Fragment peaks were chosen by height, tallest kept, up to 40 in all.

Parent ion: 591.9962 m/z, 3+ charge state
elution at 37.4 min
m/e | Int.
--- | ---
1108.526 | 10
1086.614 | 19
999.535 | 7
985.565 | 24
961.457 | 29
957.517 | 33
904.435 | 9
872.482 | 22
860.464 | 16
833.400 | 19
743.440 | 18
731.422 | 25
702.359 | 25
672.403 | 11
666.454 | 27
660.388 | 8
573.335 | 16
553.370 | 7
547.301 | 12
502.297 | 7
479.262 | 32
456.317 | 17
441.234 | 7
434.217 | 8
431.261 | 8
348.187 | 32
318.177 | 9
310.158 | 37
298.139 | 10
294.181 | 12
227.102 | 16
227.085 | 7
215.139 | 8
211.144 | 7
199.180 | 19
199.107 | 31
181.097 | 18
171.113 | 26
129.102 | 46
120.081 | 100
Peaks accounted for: 120.081 (imm F), 129.102 (y1-H2O+), 348.187 (y4+), 456.317 (b4+), 553.370 (b5+), 666.454 (b6+), 702.359 (y5+), 833.400 (y6+), 904.435 (y7+), 961.457 (y8+), 1108.526 (y9+)
Peptide: KLTLPLFGAMK[Biotin]GGSK (confidence 0.90)
Modified residues: biotinylation on K11 | Explained intensity: 41% | Cleavages seen: 8 of 14 | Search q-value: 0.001 | Precursor neutral mass: 1772.967 Da

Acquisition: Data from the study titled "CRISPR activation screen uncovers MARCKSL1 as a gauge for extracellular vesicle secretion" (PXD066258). Organism of origin: Homo sapiens. TurboID streptavidin pull-down gel bands; reduction, alkylation, in-gel trypsin digestion. Digestion protease: trypsin. Ion dissociation was performed by HCD.